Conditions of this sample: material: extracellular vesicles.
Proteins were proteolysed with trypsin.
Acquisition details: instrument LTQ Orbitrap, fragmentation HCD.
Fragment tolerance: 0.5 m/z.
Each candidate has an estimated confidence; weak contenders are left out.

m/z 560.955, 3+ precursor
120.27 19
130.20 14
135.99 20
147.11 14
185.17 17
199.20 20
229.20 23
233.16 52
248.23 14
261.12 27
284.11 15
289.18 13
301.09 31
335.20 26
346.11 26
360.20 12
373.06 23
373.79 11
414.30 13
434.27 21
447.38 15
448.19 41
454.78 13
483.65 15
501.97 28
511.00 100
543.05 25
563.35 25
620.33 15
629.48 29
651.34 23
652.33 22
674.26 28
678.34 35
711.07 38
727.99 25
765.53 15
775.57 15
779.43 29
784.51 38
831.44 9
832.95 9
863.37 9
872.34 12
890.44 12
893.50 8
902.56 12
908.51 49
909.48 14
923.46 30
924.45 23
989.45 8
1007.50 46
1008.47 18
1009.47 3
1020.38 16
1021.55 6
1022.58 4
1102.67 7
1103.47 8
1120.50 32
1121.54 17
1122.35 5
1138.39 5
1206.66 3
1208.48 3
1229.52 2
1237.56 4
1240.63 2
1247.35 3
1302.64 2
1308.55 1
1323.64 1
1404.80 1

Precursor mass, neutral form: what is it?
That works out to 1679.843 Da: (m/z − 1.00728) × 3.

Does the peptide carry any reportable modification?
None.

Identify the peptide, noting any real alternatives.
- LFYHIVETDEVSTK | 0.99

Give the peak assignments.
y(1) at 147.11 | y(2) at 248.23 | y(3) at 335.20 | y(4) at 434.27 | y(5) at 563.35 | y(6) at 678.34 | y(7) at 779.43 | y(8) at 908.51 | y(8)++ at 454.78 | y(9) at 1007.50 | y(10) at 1120.50 | y(11)++ at 629.48 | y(12)++ at 711.07 | y(13)++ at 784.51 | b(2) at 261.12 | b(7) at 902.56 | y(1)-NH3 at 130.20 | y(8)-H2O at 890.44 | y(9)-H2O at 989.45 | y(10)-H2O at 1102.67 | y(11)-H2O++ at 620.33 | y(13)-H2O++ at 775.57 | a(2) at 233.16 | b(5) or b(11)++ at 674.26 | immonium Y at 135.99 | y(8) M+1 at 909.48 | y(9) M+1 at 1008.47 | y(10) M+1 at 1121.54

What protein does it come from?
Structural maintenance of chromosomes protein (smc3, Q803N2), residues 558 to 571.

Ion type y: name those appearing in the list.
y1, y2, y3, y4, y5, y6, y7, y8, y9, y10, y11, y12 and y13.

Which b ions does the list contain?
b2 and b7.